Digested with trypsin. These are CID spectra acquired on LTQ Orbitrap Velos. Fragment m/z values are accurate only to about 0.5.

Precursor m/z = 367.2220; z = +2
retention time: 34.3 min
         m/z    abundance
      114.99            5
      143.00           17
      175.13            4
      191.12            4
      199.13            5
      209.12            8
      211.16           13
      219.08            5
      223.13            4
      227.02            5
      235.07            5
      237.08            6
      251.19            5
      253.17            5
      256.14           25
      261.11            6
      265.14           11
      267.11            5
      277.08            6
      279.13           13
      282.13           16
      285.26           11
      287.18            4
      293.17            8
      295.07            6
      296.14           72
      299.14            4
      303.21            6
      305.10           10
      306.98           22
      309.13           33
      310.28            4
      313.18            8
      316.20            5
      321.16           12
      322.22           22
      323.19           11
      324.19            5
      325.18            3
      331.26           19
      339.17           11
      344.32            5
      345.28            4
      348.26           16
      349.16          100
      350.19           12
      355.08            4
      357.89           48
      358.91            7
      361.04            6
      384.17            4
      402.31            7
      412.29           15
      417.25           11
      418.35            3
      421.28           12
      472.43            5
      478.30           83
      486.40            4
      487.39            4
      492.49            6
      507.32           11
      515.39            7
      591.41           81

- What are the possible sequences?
  AALGVFR
Posterior probability: 99%

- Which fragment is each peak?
  175.13 [y1], 322.22 [y2], 421.28 [y3], 478.30 [y4], 591.41 [y5], 296.14 [y5(2+)], 143.00 [b2], 256.14 [b3], 313.18 [b4], 412.29 [b5], 285.26 [a4], 357.89 [p-18(2+)]

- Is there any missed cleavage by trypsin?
  There are none.

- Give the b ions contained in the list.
  b2, b3, b4 and b5.

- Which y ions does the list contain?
  y1, y2, y3, y4 and y5.